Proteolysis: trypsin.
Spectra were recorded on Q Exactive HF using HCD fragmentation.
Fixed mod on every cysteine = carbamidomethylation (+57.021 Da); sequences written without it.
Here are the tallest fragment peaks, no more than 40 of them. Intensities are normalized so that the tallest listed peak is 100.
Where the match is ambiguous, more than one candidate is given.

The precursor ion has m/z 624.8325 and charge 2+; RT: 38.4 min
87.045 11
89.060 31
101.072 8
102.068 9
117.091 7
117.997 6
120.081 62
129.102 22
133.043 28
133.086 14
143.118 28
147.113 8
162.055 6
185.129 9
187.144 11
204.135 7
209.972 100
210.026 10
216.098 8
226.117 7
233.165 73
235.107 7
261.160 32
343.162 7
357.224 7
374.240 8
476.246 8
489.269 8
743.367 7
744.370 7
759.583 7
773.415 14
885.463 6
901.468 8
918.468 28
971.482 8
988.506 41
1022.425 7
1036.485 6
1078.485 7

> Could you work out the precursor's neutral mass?
Applying (m/z − 1.00728) × 2 yields 1247.650 Da.

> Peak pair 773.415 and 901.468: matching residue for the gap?
It works out to 128.053, which fits glutamine (Q) (residue mass 128.059).

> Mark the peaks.
374.24 = y3 +NKL | 489.27 = y4 +D | 773.42 = y7 +GNL | 901.47 = y8 +Q | 988.51 = y9 +S | 261.16 = b2 +LF | 476.25 = b4 +SQ | 971.48 = y9-NH3 | 743.37 = b7-NH3 | 233.17 = a2 | 343.16 = int(NLD) | 101.07 = immonium Q | 120.08 = immonium F

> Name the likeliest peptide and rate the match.
1) LFSQGNLDNKL, 99%

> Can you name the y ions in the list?
y3, y4, y7, y8 and y9.

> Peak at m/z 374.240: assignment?
mz=374.240; ion=y3; description=the last 3 residues (NKL), charge 1+